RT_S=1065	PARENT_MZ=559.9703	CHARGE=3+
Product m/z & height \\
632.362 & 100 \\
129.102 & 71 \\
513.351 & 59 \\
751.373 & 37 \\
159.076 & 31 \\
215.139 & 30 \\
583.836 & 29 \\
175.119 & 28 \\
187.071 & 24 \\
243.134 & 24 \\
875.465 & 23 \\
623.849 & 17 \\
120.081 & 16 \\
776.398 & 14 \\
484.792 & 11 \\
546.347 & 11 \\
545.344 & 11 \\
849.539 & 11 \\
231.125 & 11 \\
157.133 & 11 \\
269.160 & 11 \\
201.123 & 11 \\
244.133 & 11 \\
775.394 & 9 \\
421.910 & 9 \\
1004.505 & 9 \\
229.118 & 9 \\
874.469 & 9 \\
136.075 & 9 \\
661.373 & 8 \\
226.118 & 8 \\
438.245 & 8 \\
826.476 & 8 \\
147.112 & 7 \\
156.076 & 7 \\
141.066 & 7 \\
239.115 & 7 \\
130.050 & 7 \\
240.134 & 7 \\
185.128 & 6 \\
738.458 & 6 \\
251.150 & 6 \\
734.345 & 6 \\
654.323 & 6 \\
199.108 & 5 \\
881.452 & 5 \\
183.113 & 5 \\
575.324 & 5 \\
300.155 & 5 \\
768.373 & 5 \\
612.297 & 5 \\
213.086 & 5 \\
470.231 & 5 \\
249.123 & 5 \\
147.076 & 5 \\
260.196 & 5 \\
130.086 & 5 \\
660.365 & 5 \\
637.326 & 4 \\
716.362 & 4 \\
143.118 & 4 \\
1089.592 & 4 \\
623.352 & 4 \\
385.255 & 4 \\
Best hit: DAIDPPSRPTDKPLR (almost certain)
Formula: C72H120N22O24 | Error: +2.7 ppm | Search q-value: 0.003 | Observed mass: 1676.889 Da | Cleavage: one end was not made by the enzyme
What each peak is: y1 = 175.119, y3 = 385.255, y4 = 513.351, y7 = 826.476, y10 2+ = 583.836, y11 2+ = 632.362, b2 = 187.071, b3 = 300.155, y10-NH3 2+ = 575.324, y11-H2O 2+ = 623.352, y11-NH3 2+ = 623.849, a2 = 159.076, int PPSR = 438.245, int PSRPTD = 654.323

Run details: Recorded for this sample: organism: Alternaria alternata; material: resting conidia. Digestion of the proteins employed trypsin. Recorded on Q Exactive.